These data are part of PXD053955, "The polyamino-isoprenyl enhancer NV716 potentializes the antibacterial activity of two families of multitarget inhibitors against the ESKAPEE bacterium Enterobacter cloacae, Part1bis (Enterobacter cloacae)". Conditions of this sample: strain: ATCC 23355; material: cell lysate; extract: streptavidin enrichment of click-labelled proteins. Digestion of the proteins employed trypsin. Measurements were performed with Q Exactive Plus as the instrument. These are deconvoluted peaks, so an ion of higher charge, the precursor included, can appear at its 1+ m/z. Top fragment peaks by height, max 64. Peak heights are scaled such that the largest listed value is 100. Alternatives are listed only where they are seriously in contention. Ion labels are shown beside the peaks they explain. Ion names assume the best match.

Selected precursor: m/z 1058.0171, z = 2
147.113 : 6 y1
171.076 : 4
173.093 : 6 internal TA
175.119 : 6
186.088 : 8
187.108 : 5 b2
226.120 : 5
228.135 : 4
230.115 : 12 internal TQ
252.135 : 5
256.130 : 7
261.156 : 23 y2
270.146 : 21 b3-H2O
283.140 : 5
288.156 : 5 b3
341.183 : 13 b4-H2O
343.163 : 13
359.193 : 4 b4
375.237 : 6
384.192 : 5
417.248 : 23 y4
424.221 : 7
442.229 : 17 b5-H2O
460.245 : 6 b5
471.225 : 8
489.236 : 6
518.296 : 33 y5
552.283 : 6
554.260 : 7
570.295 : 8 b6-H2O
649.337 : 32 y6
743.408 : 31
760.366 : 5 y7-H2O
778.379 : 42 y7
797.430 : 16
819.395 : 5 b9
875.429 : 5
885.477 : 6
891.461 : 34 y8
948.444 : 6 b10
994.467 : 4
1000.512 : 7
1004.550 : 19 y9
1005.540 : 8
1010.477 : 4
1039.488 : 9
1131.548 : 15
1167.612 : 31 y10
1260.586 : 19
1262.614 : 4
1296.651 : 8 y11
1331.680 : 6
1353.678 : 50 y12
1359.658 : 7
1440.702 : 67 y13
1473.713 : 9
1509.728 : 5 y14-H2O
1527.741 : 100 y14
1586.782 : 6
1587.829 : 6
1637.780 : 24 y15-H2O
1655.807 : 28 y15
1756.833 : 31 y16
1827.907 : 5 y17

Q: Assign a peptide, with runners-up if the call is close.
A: VSTATQSSGEYLLEMTGVNK, secure

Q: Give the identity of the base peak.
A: The m/z 1527.741 peak is y14, meaning the last 14 residues (SSGEYLLEMTGVNK), charge 1+.